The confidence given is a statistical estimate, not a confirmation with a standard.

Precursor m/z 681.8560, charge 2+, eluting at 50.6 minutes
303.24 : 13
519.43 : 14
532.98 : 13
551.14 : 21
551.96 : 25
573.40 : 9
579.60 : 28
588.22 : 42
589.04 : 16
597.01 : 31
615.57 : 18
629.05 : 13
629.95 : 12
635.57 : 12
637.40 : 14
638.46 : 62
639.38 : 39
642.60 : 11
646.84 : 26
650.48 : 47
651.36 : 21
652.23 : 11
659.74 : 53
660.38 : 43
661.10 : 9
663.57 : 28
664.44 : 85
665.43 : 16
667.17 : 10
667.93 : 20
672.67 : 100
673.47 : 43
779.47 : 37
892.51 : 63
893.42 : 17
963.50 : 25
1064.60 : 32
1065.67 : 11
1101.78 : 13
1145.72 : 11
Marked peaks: 303.24 is y2, 519.43 is y4, 532.98 is y9++, 597.01 is y10++, 650.48 is y5, 651.36 is y5 isotope, 672.67 is p-H2O++, 779.47 is y6, 892.51 is y7, 893.42 is y7 isotope, 963.50 is y8, 1064.60 is y9, 1065.67 is y9 isotope
Top hit: GIQTALEMTDRK (secure)
Mass error: +0.1 ppm | Bond coverage: 8 of 11 | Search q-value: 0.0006 | Taxon: Bacillus subtilis | Neutral mass: 1361.697 Da | Order not shown by the fragments: G1-I2, T9-D10, R11-K12

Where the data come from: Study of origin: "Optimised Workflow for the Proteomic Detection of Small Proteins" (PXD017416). Sample: Bacillus subtilis subsp. subtilis str. 168. The sample: strain: 168 trp+; material: cells; extract: Lys-C digest; method: LTQ Orbitrap Elite, CID. The method of fragmentation was CID. MS2 resolution: low (0.5 m/z tolerance).